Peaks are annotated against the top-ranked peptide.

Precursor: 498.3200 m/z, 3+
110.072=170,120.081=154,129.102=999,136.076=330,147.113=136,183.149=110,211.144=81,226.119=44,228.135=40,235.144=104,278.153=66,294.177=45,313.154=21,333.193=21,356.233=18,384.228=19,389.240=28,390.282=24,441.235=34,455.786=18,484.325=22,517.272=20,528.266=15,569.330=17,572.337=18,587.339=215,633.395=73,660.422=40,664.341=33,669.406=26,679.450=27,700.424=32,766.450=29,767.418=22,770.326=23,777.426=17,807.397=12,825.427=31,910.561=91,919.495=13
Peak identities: 147.113 (y1); 389.240 (y3); 587.339 (y5); 294.177 (y5^2+); 700.424 (y6); 910.561 (y8); 455.786 (y8^2+); 633.395 (y12^2+); 129.102 (y1-18); 569.330 (y5-18); 211.144 (b2-17); 228.135 (internal GGL); 441.235 (internal PTLE)
Top candidate: VKGGLKPLIPTLEK [highly likely, 90%]
Molecular formula: C70H125N17O18 | Theoretical neutral mass: 1491.9389 Da | Backbone bonds with an ion: 6 of 13 | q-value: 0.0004 | Species: Mus musculus | Precursor neutral mass: 1491.938 Da

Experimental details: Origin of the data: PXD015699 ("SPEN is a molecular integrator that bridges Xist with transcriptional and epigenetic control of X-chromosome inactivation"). Organism: Mus musculus. The sample: material: nuclear extract; extract: GFP-trap immunoprecipitate. Enzyme: trypsin. Peptides were fragmented with HCD and the spectra were recorded on Q Exactive HF-X.